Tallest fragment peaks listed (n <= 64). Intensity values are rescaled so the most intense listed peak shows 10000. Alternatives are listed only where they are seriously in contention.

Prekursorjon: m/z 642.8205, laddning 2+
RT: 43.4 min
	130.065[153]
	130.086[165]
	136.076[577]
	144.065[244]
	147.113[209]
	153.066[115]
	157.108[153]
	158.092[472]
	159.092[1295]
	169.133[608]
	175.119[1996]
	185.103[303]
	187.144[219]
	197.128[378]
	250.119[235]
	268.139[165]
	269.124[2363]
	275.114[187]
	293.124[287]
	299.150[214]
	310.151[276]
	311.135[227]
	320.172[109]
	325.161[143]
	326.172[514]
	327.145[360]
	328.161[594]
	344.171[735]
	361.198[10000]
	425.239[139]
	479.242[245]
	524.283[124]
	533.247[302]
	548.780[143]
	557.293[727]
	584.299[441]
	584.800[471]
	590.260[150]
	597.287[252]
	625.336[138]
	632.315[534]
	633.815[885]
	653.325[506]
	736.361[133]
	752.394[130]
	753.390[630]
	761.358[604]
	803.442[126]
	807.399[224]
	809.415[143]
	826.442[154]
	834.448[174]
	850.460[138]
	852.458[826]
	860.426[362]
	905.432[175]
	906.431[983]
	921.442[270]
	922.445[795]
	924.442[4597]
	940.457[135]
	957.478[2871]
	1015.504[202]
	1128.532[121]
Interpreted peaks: 175.119 y1 | 361.198 y2 | 533.247 y4 | 632.315 y5 | 761.358 y6 | 860.426 y7 | 957.478 y8 | 479.242 y8 2+ | 557.293 y9 2+ | 328.161 b2 | 524.283 b4 | 653.325 b5 | 752.394 b6 | 809.415 b7 | 924.442 b8 | 157.108 y1-H2O | 158.092 y1-NH3 | 344.171 y2-NH3 | 940.457 y8-NH3 | 548.780 y9-NH3 2+ | 310.151 b2-H2O | 311.135 b2-NH3 | 906.431 b8-H2O | 144.065 a1 | 633.815 p-H2O 2+ | 169.133 PV-CO internal | 197.128 PV internal | 326.172 PVE internal | 425.239 PVEV internal | 597.287 PVEVGD internal | 159.092 imm. W
Hits: {"[+42.0106]-ERPVEVGDWR": "99%"}
Calculated mass: 1283.6258 Da
Bonds covered: 9 of 9
Observed mass: 1283.626 Da

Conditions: The sample originates from Homo sapiens. The sample: clinical group: histologically normal; time: fetal; material: heart; extract: SDS-PAGE gel protein fractionation; method: gel fractionation, LTQ Orbitrap Velos; fraction: 20. The peptides result from digestion with trypsin. Tandem mass spectra were obtained by HCD.